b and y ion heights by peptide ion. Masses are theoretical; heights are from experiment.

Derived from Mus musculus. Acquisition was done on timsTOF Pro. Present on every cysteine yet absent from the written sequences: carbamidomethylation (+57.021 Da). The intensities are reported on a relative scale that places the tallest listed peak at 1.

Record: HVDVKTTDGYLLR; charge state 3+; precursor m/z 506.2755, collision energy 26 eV
{352.162, 0.50} [b3]
{401.287, 0.32} [y3]
{448.727, 0.30} [b8^2]
{451.230, 0.30} [b4]
{469.751, 0.46} [y8^2]
{533.798, 0.43} [y9^2]
{564.350, 0.28} [y4]
{579.325, 0.35} [b5]
{583.332, 0.45} [y10^2]
{615.312, 0.46} [b11^2]
{621.372, 0.13} [y5]
{640.846, 0.23} [y11^2]
{680.373, 0.25} [b6]
{690.380, 0.35} [y12^2]
{736.399, 1.00} [y6]
{837.446, 0.38} [y7]
{938.494, 0.20} [y8]

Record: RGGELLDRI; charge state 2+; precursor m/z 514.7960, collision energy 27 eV
{400.194, 0.58} [b4]
{403.230, 0.39} [y3]
{513.278, 1.00} [b5]
{516.314, 0.73} [y4]
{626.362, 0.50} [b6]
{629.398, 0.47} [y5]
{741.389, 0.79} [b7]
{758.441, 0.50} [y6]
{815.462, 0.35} [y7]
{872.484, 0.39} [y8]

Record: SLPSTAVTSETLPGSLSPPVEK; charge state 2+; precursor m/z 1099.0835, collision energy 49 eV
{375.224, 0.46} [y3]
{569.329, 1.00} [y5]
{656.361, 0.76} [y6]
{757.409, 0.91} [b8]
{1010.552, 0.91} [y10]

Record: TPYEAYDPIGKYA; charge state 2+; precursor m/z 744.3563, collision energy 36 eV
{362.171, 0.42} [b3]
{438.235, 0.38} [y4]
{491.214, 0.51} [b4]
{551.319, 0.58} [y5]
{562.251, 0.63} [b5]
{648.372, 0.76} [y6]
{725.314, 0.32} [b6]
{763.398, 0.18} [y7]
{840.341, 1.00} [b7]
{926.462, 0.26} [y8]
{937.394, 0.18} [b8]
{997.499, 0.09} [y9]
{1050.478, 0.91} [b9]

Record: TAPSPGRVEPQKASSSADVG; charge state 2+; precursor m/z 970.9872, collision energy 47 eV
{535.236, 0.46} [y6]
{667.352, 0.20} [b7]
{766.421, 0.72} [b8]
{821.400, 0.70} [y9]
{895.463, 1.00} [b9]
{949.458, 0.96} [y10]
{1046.511, 0.29} [y11]

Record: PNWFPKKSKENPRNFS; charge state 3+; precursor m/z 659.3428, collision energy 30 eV
{398.182, 0.67} [b3]
{523.262, 0.63} [y4]
{620.315, 1.00} [y5]
{621.835, 0.84} [b10^2]
{716.389, 0.87} [y12^2]
{734.358, 0.27} [y6]
{789.923, 0.46} [y13^2]
{882.963, 0.49} [y14^2]
{939.984, 0.73} [y15^2]
{1078.528, 0.46} [y9]

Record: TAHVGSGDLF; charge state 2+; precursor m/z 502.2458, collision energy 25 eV
{310.151, 0.27} [b3]
{409.219, 0.44} [b4]
{553.273, 0.68} [b6]
{610.294, 0.05} [b7]
{694.341, 0.33} [y7]
{725.321, 1.00} [b8]
{838.405, 0.65} [b9]